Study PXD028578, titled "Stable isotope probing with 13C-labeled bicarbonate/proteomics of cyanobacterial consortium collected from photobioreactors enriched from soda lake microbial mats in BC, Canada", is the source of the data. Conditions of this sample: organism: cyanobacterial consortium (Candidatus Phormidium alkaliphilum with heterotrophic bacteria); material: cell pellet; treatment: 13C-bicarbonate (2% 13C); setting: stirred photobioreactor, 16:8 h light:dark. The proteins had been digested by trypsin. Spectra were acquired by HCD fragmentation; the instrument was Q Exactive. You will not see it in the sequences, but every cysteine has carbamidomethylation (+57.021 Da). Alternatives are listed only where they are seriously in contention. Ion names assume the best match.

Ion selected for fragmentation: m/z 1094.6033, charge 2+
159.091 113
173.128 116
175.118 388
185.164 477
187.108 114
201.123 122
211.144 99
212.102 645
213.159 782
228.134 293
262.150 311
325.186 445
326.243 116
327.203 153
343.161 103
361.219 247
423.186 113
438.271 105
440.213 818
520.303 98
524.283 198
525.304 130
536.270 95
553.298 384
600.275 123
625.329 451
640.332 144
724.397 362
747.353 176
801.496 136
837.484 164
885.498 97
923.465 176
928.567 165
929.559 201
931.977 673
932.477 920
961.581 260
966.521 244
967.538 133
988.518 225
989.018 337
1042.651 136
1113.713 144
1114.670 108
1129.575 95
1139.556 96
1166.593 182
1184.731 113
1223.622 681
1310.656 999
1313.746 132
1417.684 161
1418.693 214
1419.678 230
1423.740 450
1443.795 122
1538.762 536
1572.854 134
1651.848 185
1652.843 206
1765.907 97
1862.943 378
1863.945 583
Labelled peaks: none
Peptide: no reliable match